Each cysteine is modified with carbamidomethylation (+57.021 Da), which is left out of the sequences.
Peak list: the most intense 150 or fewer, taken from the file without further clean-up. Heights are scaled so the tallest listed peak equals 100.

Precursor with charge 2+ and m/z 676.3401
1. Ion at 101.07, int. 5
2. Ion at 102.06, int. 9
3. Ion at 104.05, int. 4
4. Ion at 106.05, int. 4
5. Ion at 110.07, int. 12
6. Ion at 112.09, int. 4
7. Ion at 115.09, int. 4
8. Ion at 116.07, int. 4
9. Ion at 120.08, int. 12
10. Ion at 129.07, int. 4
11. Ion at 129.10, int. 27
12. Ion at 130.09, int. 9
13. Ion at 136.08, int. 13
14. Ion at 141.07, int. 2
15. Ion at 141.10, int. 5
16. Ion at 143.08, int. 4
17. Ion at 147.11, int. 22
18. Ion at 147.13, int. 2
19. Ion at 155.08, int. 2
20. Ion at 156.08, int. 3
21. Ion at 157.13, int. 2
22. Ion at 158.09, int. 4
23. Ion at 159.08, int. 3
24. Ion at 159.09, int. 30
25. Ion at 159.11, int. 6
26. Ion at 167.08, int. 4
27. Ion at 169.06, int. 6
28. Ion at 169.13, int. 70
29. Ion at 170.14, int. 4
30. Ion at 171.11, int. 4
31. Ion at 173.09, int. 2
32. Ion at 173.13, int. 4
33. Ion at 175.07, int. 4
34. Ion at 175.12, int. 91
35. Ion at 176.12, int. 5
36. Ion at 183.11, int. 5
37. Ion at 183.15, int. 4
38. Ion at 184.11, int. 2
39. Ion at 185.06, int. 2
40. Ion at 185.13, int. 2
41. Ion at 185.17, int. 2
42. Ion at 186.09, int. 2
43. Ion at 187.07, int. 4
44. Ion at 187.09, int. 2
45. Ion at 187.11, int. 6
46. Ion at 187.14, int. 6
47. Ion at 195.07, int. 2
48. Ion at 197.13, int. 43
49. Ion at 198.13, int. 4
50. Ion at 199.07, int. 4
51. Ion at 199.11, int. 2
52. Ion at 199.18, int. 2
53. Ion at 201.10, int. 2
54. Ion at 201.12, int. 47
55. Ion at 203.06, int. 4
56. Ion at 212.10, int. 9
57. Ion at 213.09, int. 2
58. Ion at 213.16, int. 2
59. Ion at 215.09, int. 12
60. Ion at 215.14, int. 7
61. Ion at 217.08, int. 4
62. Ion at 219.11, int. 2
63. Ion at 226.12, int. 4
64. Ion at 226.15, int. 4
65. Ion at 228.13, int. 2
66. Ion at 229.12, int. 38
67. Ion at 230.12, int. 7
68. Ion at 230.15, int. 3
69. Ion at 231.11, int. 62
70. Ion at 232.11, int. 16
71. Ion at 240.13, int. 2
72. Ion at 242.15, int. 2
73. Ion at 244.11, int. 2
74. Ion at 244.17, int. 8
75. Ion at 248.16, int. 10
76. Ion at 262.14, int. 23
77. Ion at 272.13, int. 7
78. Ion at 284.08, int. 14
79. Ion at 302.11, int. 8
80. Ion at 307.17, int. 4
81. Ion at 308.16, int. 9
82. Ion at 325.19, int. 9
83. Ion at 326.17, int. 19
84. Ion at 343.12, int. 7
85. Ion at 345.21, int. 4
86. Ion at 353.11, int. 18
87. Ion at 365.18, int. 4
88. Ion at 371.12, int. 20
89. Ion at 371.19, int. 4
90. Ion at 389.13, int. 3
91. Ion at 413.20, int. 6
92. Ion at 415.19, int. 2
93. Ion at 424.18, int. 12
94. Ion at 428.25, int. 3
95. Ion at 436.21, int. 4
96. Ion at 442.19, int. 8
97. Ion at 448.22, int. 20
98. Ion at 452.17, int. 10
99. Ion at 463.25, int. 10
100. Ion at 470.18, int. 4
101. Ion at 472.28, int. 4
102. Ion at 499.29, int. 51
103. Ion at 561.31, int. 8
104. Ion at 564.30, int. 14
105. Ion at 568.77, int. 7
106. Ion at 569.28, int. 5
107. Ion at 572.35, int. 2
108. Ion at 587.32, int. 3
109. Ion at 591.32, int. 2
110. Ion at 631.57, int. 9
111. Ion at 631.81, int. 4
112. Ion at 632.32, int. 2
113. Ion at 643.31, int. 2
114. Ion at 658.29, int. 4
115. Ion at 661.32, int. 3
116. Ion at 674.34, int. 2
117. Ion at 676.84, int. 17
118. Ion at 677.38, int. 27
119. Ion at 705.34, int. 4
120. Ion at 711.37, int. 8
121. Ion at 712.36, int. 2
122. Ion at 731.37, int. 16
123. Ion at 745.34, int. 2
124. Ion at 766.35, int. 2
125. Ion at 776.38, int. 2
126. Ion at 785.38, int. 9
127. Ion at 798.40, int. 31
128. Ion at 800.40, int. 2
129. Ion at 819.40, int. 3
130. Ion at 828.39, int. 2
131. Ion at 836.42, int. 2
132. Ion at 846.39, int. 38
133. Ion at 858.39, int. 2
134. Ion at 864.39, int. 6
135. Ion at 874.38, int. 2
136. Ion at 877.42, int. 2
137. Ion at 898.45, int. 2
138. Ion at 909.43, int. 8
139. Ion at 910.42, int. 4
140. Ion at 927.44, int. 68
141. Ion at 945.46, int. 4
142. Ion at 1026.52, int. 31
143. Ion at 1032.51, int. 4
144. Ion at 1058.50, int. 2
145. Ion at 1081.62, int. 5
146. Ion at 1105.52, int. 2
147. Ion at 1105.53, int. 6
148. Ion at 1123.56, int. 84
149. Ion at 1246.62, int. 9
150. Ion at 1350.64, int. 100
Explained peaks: 147.11 (y1); 248.16 (y2); 463.25 (y4); 564.30 (y5); 711.37 (y6); 798.40 (y7); 927.44 (y8); 1026.52 (y9); 1123.56 (y10); 229.12 (b2); 326.17 (b3); 129.10 (y1-H2O); 130.09 (y1-NH3); 230.15 (y2-H2O); 909.43 (y8-H2O); 910.42 (y8-NH3); 308.16 (b3-H2O); 201.12 (a2); 661.32 (PVESFT internal); 101.07 (imm(Q)); 102.06 (imm(E)); 120.08 (imm(F)); 230.12 (b2 13C)
Best match: VEPVESFTSQTK, probability 0.99
Modifications: none
Chemical formula: C59H94N14O22
Precursor error: -0.8 ppm
Bonds covered: 9 of 11
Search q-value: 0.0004
Observed mass: 1350.666 Da
Cleavage: one end was not made by the enzyme
Order not shown by the fragments: V1-E2, S9-Q10

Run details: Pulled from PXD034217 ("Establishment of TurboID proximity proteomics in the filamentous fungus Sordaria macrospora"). The sample is from Sordaria macrospora. Conditions of this sample: material: mycelium; medium: Sordaria Westergaard's medium with 50 nM biotin and 40 mg/L arginine; time: 4 days growth; treatment: biotin boost 10 µM, 30 min; extract: biotin affinity purification (Strep-Tactin). Proteins were proteolysed with trypsin. Instrument: Q Exactive HF. These are deconvoluted peaks, so an ion of higher charge, the precursor included, can appear at its 1+ m/z.